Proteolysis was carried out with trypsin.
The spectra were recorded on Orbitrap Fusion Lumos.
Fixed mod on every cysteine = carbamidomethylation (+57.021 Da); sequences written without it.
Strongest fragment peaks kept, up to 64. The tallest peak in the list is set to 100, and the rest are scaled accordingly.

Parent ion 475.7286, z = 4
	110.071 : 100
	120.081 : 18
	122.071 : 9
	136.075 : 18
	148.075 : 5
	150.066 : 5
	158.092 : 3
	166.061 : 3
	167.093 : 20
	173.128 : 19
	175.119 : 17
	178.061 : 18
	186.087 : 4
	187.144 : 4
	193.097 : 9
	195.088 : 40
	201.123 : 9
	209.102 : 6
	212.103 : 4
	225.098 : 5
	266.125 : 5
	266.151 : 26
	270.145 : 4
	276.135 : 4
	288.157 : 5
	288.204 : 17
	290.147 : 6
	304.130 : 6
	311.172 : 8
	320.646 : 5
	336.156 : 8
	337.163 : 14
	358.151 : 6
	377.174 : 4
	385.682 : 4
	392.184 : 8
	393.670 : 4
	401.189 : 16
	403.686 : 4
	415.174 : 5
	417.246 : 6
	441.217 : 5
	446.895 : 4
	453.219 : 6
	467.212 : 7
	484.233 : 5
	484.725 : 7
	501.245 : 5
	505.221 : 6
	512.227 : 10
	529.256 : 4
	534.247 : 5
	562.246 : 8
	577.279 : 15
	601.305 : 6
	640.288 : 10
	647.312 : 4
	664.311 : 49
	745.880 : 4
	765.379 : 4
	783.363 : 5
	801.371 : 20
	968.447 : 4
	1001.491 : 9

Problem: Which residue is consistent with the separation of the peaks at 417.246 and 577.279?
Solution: The gap amounts to 160.033; the matching residue is cysteine (C) with carbamidomethylation at residue mass 160.031.

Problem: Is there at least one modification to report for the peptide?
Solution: None to report.

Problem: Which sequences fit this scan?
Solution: {"GHYGFHSLSIHSCELR": "almost certain"}

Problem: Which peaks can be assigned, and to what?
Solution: 110.07 immonium H; 120.08 immonium F; 136.08 immonium Y; 158.09 y1-NH3; 167.09 a2; 173.13 int. SL-CO; 175.12 y1; 195.09 b2; 201.12 int. SL; 225.10 int. HS; 270.15 int. SLS-H2O; 288.16 int. SLS; 288.20 y2; 358.15 b3; 392.18 y6-H2O++; 393.67 b7++; 401.19 y6++; 415.17 b4; 417.25 y3; 446.90 y11+++; 484.73 b9-H2O++; 501.25 y8++; 505.22 int. HYGF; 534.25 a5; 562.25 b5; 577.28 y4; 601.31 y10++; 664.31 y5; 783.36 y6-H2O; 801.37 y6; 968.45 b9-H2O; 1001.49 y8